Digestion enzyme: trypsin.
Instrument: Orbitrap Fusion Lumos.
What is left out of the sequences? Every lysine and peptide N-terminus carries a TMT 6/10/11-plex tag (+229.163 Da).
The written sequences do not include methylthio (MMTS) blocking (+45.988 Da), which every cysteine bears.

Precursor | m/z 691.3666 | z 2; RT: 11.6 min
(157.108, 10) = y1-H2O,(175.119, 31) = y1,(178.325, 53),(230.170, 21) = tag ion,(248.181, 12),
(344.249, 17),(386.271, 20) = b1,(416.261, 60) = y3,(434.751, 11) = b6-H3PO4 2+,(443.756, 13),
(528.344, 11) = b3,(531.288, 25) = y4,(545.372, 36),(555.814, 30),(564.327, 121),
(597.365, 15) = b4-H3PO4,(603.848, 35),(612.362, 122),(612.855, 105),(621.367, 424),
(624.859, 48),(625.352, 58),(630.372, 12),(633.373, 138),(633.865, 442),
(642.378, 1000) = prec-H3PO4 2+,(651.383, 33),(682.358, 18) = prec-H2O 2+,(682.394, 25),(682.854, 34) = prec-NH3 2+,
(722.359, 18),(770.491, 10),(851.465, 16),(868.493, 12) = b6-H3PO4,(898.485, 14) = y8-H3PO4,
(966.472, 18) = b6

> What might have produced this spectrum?
1. RAAS(ph)RDQLR (very high)

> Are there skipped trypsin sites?
2 found, after R1 and R5.

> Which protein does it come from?
Tight junction protein 2 (Tjp2, Q9Z0U1), residues 957 to 965.